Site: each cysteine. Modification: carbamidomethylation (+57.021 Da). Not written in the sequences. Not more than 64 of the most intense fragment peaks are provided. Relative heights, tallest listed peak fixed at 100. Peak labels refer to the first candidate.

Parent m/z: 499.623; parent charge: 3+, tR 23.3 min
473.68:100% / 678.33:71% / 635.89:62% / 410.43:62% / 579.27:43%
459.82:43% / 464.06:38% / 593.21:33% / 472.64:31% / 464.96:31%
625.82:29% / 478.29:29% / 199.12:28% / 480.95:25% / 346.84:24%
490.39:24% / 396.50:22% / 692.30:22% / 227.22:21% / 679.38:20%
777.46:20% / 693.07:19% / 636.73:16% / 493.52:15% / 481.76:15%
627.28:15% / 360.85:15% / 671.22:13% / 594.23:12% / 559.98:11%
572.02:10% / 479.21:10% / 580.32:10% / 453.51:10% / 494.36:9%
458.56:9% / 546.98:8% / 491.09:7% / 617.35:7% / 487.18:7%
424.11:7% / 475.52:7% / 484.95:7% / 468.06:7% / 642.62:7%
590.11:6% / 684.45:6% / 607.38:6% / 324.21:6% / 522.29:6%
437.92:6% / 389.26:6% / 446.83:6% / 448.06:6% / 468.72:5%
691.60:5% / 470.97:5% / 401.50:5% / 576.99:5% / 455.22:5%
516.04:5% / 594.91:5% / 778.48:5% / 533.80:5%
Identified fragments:
| m/z | ion |
|---|---|
| 199.12 | a2+ |
| 227.22 | b2+ |
| 360.85 | b6++ |
| 389.26 | y7++ |
| 410.43 | b7++ |
| 459.82 | b8++ |
| 522.29 | y4+ |
| 572.02 | y10++ |
| 579.27 | y5+ |
| 580.32 | y5+ isotope |
| 607.38 | b5+ |
| 635.89 | y11++ |
| 678.33 | y6+ |
| 679.38 | y6+ isotope |
| 692.30 | y12++ |
| 777.46 | y7+ |
| 778.48 | y7+ isotope |
Proposed peptide: IIKDHLVVGEM[Oxidation]VK
Posterior probability: 99%
PTMs: oxidation on M11
Molecular formula: C67H117N17O19S
Theoretical neutral mass: 1495.8432 Da
Precursor neutral mass: 1495.847 Da
Order taken from the database: D4-H5, E10-K13

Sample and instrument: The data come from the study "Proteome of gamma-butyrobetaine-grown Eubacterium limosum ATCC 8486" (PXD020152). Sample from Eubacterium limosum. Experimental condition: strain: ATCC 8486; genome: CP019962.1; material: cells; treatment: gamma-butyrobetaine as growth substrate; dose: 50 mM; medium: defined anaerobic low salt medium. Enzyme used for proteolysis: trypsin. Recorded on Orbitrap Fusion. Fragment tolerance: 0.5 m/z.